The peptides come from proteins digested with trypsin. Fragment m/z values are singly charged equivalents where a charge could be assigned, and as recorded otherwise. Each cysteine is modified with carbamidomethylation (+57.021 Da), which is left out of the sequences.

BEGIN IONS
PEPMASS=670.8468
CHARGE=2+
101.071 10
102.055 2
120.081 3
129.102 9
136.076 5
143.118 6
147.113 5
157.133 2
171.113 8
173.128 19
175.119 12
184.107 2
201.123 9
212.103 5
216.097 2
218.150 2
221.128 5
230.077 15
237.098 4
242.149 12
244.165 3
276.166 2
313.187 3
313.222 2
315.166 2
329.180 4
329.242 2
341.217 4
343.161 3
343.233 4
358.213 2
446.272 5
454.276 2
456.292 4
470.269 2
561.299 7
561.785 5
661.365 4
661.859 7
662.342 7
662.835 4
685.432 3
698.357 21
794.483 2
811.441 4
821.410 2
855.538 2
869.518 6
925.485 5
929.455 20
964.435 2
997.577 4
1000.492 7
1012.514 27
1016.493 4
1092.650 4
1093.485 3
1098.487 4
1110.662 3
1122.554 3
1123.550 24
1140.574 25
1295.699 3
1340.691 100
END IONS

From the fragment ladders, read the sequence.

The neutral mass of the precursor (m/z 670.8468, 2+) is 1339.679 Da.

From the C-terminus, the y series, with water plus one proton (19.018) as its origin:
y1 175.119: +156.101 = R
y2 276.166: +101.047 = T
y4 446.272: +170.106 = possibly A + V, or G + L/I (order not shown)
y5 561.299: +115.027 = D
y6 698.357: +137.058 = H
y7 811.441: +113.084 = L/I
y8 925.485: +114.044 = N
y9 1012.514: +87.029 = S
y10 1140.574: +128.060 = Q
Interval from the last y ion to the full peptide (MH+): 200.11 = possibly L/I + S, or T + V (order not shown)

b ions, from the N-terminus, starting at a proton (1.007):
b2 201.123: +200.116 = possibly L/I + S, or T + V (order not shown)
b3 329.180: +128.057 = Q

From these steps alone: <gap 200.116>QSNLHD<gap 170.106>TR. L is written for L/I.

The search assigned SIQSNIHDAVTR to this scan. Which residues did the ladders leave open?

SI weighs 200.116, for the gap of 200.116.
AV weighs 170.106, for the gap of 170.106.
The whole peptide comes to 1339.684 Da, against 1339.679 measured.

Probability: 0.99
Matched peaks: imm(Q) (101.07); a2+ (173.13); y1+ (175.12); b2+ (201.12); y2+ (276.17); int(SNI) (315.17); b3+ (329.18); y4+ (446.27); y5+ (561.30); y10-H2O++ (561.79); precursor-NH3++ (662.34); y6+ (698.36); y7+ (811.44); y8+ (925.49); y9+ (1012.51); y10-H2O+ (1122.55); y10-NH3+ (1123.55); y10+ (1140.57); precursor+ (1340.69)